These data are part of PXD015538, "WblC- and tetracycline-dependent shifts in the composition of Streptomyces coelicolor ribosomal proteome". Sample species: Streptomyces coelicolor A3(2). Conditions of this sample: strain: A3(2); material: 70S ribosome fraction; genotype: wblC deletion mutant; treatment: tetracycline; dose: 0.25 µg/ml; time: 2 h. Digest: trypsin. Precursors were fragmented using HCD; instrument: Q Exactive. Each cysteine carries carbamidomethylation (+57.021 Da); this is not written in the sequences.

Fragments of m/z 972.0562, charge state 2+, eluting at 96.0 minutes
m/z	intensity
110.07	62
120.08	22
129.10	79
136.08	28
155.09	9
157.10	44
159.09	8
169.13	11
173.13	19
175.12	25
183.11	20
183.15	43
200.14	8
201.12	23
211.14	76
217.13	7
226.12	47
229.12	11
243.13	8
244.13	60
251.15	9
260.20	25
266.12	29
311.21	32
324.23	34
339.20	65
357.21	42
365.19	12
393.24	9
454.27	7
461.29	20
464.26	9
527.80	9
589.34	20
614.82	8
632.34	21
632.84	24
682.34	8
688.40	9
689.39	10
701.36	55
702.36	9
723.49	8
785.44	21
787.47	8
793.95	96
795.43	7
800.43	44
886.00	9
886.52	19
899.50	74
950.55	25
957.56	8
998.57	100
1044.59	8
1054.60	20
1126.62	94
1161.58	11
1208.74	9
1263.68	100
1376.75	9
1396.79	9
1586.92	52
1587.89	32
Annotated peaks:
175.12  y1 +R
701.36  y7
800.43  y8 +V
899.50  y9 +V
998.57  y10 +V
1126.62  y11 +Q
1263.68  y12 +H
632.34  y12 2+
793.95  y15 2+ +PLI
157.10  b1 +(carb)-I
244.13  b2 +S
357.21  b3 +I
454.27  b4 +P
785.44  y15-NH3 2+
226.12  b2-H2O
339.20  b3-H2O
129.10  a1
173.13  int. SI-CO
183.11  int. SI-H2O
183.15  int. IP-CO
201.12  int. SI
211.14  int. IP
251.15  int. IH
266.12  int. HQ
324.23  int. IPL
365.19  int. HQV
461.29  int. PLIH
464.26  int. HQVV
589.34  int. PLIHQ
110.07  imm(H)
632.84  y12 2+ isotope
Proposed sequence: (carb)-ISIPLIHQVVVAQNAAAR
Match confidence: probable, 90%
Lower-ranked matches: none
PTMs: carbamylation on the N-terminus | Precursor error: -6.9 ppm | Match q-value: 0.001 | Residues the ladder does not order: A12-A17